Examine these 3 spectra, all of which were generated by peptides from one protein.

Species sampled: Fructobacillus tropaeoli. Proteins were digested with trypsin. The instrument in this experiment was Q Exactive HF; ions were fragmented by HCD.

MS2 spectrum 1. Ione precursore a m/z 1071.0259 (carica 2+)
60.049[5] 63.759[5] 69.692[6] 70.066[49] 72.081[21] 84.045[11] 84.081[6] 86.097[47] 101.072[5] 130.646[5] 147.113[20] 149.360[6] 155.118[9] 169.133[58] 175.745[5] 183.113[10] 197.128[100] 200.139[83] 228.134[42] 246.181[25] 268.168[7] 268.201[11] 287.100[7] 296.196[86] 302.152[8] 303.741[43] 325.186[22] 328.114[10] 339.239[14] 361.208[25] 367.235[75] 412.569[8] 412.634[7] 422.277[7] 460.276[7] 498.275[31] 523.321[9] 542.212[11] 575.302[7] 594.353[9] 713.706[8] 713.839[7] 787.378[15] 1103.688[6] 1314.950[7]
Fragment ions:
  70.066 Imm-P
  72.081 Imm-V
  84.081 Imm-K-NH3
  86.097 Imm-L/I
  147.113 y1+
  200.139 a2+
  228.134 b2+
  246.181 y2+
  296.196 internal PVV
  302.152 internal VAM
  325.186 b3+
  328.114 internal DPD
  361.208 y3+
  367.235 internal PVVA
  460.276 y4+
  498.275 internal PVVAM
  523.321 b5+
  542.212 internal PDDVD
  575.302 y5+
  787.378 y7+
Peptide candidates:
1. NIPVVAMIDTNADPDDVDVK (confident, 99%)

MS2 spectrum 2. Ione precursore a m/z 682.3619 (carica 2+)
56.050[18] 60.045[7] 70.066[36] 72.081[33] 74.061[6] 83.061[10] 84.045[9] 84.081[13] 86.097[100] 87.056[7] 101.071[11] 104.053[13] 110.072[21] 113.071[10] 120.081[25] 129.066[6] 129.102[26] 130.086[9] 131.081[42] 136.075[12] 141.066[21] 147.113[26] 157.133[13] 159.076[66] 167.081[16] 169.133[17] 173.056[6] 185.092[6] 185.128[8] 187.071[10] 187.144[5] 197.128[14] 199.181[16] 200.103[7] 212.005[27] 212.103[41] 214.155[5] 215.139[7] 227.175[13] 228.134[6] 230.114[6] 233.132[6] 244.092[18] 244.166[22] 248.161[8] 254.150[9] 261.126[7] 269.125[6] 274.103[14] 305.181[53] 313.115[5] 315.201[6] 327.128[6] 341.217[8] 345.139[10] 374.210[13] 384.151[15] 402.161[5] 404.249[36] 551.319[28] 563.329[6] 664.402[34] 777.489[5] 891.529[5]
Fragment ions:
  60.045 Imm-S
  72.081 Imm-V
  74.061 Imm-T
  84.081 Imm-K-NH3
  86.097 Imm-L/I
  87.056 Imm-N
  101.071 internal GA-CO
  120.081 Imm-F
  129.066 internal GA
  129.102 y1-H2O+
  130.086 y1-NH3+
  131.081 a2+
  141.066 b2-H2O+
  147.113 y1+
  159.076 b2+
  173.056 internal DG
  187.071 internal AD
  199.181 internal IL-CO
  212.103 b3-H2O+
  227.175 internal IL
  228.134 internal NI
  230.114 b3+
  244.092 internal ADG
  248.161 y2+
  274.103 internal SAD
  305.181 y3+
  327.128 b4-H2O+
  341.217 internal NIL
  345.139 b4+
  384.151 b5-H2O+
  402.161 b5+
  404.249 y4+
  551.319 y5+
  664.402 y6+
  777.489 y7+
  891.529 y8+
Peptide candidates:
1. ASADGANILFVGTK (confident, 99%)

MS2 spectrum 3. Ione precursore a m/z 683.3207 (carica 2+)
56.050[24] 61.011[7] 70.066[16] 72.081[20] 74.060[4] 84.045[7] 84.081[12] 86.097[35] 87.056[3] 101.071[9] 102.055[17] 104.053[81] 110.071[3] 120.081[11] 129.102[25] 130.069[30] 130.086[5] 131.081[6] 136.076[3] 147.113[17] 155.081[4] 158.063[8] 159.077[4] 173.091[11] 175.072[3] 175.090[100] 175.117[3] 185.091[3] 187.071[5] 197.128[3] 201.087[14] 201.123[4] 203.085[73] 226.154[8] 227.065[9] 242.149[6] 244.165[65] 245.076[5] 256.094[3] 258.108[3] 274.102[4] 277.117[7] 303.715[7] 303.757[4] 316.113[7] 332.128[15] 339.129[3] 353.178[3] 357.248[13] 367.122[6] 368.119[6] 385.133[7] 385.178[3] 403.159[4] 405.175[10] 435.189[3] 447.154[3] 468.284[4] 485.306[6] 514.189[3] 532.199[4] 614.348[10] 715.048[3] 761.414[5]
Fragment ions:
  70.066 Imm-P
  74.060 Imm-T
  84.045 Imm-E-H2O
  84.081 Imm-K-NH3
  86.097 Imm-L/I
  101.071 Imm-Q
  102.055 Imm-E
  104.053 Imm-M
  120.081 Imm-F
  129.102 y1-H2O+
  130.086 y1-NH3+
  131.081 internal GT-CO
  147.113 y1+
  159.077 internal GT
  173.091 internal AE-CO
  175.090 a2+
  201.087 internal AE
  203.085 b2+
  226.154 y2-H2O+
  227.065 internal ED-H2O
  242.149 internal QL
  244.165 y2+
  245.076 internal ED
  256.094 internal DGT-H2O
  258.108 internal EQ
  274.102 internal DGT
  277.117 internal FE
  316.113 internal AED
  332.128 b3+
  357.248 y3+
  405.175 internal FEQ
  435.189 internal GTFE
  447.154 b4+
  468.284 y4-NH3+
  485.306 y4+
  614.348 y5+
  761.414 y6+
Peptide candidates:
1. MAEDGTFEQLPK (confident, 99%)

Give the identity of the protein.
Small ribosomal subunit protein uS2 (rpsB, A0A3F3H1K1).

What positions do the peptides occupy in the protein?
ASADGANILFVGTK (60-73), MAEDGTFEQLPK (120-131), NIPVVAMIDTNADPDDVDVK (180-199).

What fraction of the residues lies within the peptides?
Coverage = 46/257 residues = 18%.